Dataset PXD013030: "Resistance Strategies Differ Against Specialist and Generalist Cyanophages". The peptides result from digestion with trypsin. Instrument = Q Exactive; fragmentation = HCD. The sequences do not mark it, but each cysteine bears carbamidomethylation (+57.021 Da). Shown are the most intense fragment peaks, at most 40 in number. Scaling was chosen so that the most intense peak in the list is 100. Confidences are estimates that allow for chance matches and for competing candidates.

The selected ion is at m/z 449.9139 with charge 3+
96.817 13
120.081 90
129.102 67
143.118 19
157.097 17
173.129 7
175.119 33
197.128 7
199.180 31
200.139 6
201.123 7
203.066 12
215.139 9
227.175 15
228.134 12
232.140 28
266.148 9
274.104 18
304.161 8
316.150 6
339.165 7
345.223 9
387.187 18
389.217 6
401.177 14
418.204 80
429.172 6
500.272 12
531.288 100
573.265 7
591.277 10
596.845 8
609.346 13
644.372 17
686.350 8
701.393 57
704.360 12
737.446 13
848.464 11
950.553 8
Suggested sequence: ILSDAFGLINER (99%)
PTMs: none
Calculated mass: 1346.7194 Da
Matched intensity: 71%
Bond coverage: 8 of 11
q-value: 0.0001
Observed mass: 1346.720 Da
Order not fixed by the main ion series: S3-A5
Labelled peaks:
immonium F	120.081
int(LS-CO)	173.129
y1	175.119
a2	199.180
int(IN-CO)	200.139
int(LS)	201.123
int(SD)	203.066
b2	227.175
int(IN)	228.134
y4++	266.148
int(SDA)	274.104
y2	304.161
int(LSD)	316.150
int(LSDA)	387.187
int(AFGL)	389.217
y3-NH3	401.177
y3	418.204
b5	500.272
y4	531.288
y5	644.372
b7-H2O	686.350
y6	701.393
b7	704.360
y7	848.464